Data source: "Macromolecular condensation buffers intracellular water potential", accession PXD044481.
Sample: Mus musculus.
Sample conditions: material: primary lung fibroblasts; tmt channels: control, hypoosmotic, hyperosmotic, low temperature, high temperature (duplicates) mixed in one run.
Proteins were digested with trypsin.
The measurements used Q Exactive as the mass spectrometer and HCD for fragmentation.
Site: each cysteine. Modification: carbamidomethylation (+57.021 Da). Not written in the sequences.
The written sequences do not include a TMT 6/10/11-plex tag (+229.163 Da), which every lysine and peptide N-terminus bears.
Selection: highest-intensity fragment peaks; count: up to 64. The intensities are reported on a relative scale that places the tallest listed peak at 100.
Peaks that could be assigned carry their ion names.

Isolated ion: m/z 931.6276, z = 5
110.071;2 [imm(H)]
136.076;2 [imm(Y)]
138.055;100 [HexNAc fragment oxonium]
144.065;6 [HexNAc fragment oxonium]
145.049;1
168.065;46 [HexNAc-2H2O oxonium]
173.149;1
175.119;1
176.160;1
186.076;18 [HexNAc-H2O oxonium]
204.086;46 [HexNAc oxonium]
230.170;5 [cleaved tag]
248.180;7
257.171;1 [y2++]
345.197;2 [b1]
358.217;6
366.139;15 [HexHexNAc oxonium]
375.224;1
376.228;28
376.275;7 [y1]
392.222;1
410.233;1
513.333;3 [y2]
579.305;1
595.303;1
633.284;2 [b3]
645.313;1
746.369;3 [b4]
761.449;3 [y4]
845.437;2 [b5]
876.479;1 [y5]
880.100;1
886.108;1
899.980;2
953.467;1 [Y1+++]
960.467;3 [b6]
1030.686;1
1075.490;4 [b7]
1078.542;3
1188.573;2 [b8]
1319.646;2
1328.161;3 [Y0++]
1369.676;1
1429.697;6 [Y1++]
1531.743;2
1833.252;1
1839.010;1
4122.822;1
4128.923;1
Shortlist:
1. DQCIVDDITYNVNDTFHK with an N-glycan of about 1997 Da, composition not settled, taking the precursor as the M+2 isotope peak, 90%
Observed mass: 4653.102 Da